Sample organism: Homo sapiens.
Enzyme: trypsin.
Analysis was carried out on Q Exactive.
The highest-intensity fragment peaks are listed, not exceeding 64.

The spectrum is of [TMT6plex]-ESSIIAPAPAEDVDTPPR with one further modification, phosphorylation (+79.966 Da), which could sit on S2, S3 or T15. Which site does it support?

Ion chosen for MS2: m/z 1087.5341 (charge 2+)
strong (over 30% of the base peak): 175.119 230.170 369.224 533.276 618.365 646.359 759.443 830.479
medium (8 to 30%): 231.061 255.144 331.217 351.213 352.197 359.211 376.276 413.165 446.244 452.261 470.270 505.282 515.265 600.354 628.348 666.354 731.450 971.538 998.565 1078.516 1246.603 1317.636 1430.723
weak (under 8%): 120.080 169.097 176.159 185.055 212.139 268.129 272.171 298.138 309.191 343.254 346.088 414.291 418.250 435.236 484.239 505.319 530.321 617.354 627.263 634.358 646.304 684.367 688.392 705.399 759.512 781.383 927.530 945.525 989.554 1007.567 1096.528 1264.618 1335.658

Modification at T15 explains b3 at 533.276, b4 at 646.359 and b5 at 759.443; modification at S3 does not. Localization to T15 is in line with b3 at 533.276, b4 at 646.359 and b5 at 759.443; localization to S2 is not. The modification is placed on T15, which gives [TMT6plex]-ESSIIAPAPAEDVDT[Phospho]PPR.

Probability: 0.99
Fragment ions: 369.224 = y3, 646.359 = b4, 533.276 = b3, 759.443 = b5, 830.479 = b6, 175.119 = y1, 230.170 = intact tag, 618.365 = a4, 452.261 = y4-H3PO4, 1246.603 = y12-H3PO4, 359.211 = b1, 666.354 = y6-H3PO4, 505.282 = a3, 446.244 = b2, 628.348 = b4-H2O, 351.213 = y3-H2O, 515.265 = b3-H2O, 352.197 = y3-NH3, 1317.636 = y13-H3PO4, 255.144 = y2-NH3, 1078.516 = precursor-H2O²⁺, 413.165 = PAED internal, 331.217 = a1, 998.565 = b8, 731.450 = a5, 1430.723 = y14-H3PO4, 169.097 = AP internal, 627.263 = PAEDVD internal, 418.250 = a2, 272.171 = y2, 781.383 = y7-H3PO4, 298.138 = PAE internal, 927.530 = b7